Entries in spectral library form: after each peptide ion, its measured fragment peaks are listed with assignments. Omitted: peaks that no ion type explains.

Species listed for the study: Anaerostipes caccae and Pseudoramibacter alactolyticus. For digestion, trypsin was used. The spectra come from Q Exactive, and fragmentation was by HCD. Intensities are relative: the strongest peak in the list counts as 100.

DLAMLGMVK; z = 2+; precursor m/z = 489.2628
72.081	13	imm(V)
84.081	8	imm(K-NH3)
86.097	44	imm(L/I)
88.040	4	a1
104.053	8	imm(M)
129.102	8	y1-H2O
130.086	5	y1-NH3
143.117	1	int(LG-CO)
147.113	11	y1
171.113	1	int(LG)
175.089	5	int(AM-CO)
189.069	2	int(GM)
201.123	100	a2
203.085	3	int(AM)
217.136	1	int(ML-CO)
229.118	32	b2
245.133	2	int(ML)
246.181	8	y2
300.155	11	b3
302.154	6	int(MLG)
373.187	3	int(AMLG)
377.221	2	y3
434.243	11	y4
547.325	10	y5
678.367	14	y6
749.404	28	y7
P(correct): 99%

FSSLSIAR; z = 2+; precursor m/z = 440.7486
86.097	37	imm(L/I)
112.088	2	imm(R-NH3)
120.081	100	imm(F)
158.093	2	y1-NH3
173.129	8	int(SL-CO)
175.119	9	y1
185.128	2	int(IA)
201.124	5	int(SL)
207.113	24	a2
217.096	7	b2-H2O
229.130	4	y2-NH3
235.107	8	b2
246.157	2	y2
270.144	2	int(SSL-H2O)
288.155	2	int(SSL)
304.130	6	b3-H2O
314.693	4	y6-H2O(2+)
342.216	2	y3-NH3
359.237	3	y3
446.273	19	y4
559.356	10	y5
646.389	27	y6
715.414	2	y7-H2O
733.420	20	y7
P(correct): 99%

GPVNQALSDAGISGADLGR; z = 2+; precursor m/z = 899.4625
155.081	21	b2
175.118	31	y1
197.127	18	int(PV)
254.152	19	b3
345.225	26	y3
550.272	23	b6-NH3
675.352	32	y7
845.445	36	y9
916.492	48	y10
1031.519	47	y11
1118.547	100	y12
1231.627	78	y13
1302.658	39	y14
P(correct): 99%